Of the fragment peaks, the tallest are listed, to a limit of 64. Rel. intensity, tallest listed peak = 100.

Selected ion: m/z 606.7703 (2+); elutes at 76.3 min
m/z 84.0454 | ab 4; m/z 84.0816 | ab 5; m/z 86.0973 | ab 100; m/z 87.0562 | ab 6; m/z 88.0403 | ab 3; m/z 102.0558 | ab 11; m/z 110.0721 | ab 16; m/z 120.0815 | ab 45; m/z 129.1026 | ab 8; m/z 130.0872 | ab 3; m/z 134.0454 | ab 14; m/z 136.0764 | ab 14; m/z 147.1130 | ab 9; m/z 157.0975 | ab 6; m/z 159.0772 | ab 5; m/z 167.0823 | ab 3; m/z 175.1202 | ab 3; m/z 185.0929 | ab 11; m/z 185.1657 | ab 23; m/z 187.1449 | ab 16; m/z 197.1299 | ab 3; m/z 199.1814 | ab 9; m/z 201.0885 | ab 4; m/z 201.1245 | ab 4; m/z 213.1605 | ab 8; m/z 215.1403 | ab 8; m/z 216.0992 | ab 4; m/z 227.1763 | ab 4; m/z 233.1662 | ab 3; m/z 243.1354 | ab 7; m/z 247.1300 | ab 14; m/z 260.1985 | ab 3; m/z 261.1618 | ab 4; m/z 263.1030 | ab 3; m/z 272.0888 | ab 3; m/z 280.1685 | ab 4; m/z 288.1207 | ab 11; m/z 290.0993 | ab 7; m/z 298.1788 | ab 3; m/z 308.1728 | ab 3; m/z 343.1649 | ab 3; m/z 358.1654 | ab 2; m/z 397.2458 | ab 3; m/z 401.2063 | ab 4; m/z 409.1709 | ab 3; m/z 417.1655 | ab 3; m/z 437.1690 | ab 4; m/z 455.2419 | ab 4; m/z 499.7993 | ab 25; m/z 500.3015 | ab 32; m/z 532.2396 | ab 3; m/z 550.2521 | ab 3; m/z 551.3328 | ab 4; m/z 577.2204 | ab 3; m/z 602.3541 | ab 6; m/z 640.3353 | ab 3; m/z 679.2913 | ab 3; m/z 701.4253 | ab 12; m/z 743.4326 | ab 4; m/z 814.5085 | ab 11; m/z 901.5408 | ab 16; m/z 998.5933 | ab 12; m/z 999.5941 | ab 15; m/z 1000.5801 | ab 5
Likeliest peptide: SSDFLESAELD (prob. 0.85)
Modifications: none
Molecular formula: C51H77N11O23
Calculated mass: 1211.5194 Da
Precursor error: +5.5 ppm
Share of listed intensity explained: 40%
Bond coverage: 6 of 10
Source protein: Receptor-interacting serine/threonine-protein kinase 1 (RIPK1, Q13546)
Protein positions: 14-24
Organism: Homo sapiens
Measured neutral mass: 1211.526 Da
Residues whose order the peaks leave open: S1-D3, S7-E9
Assignments: 84.0454: imm(E-H2O); 86.0973: imm(L/I); 88.0403: imm(D); 102.0558: imm(E); 120.0815: imm(F); 134.0454: y1; 247.1300: y2; 272.0888: b3-H2O; 288.1207: internal ESA; 290.0993: b3; 358.1654: y3-H2O; 401.2063: internal LESA; 409.1709: a4; 417.1655: internal ESAE; 437.1690: b4; 532.2396: b5-H2O; 550.2521: b5; 679.2913: b6

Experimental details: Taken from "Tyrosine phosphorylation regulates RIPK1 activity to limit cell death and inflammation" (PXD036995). This one is from Homo sapiens. Recorded for this sample: strain: HEK293T; material: cells; genotype: overexpression of Flag-tagged human RIPK1; treatment: anti-Flag pull-down of Flag-RIPK1; extract: anti-Flag immunoprecipitate, in-gel tryptic digest. Proteins were proteolysed with trypsin. Instrument: Orbitrap Fusion, HCD.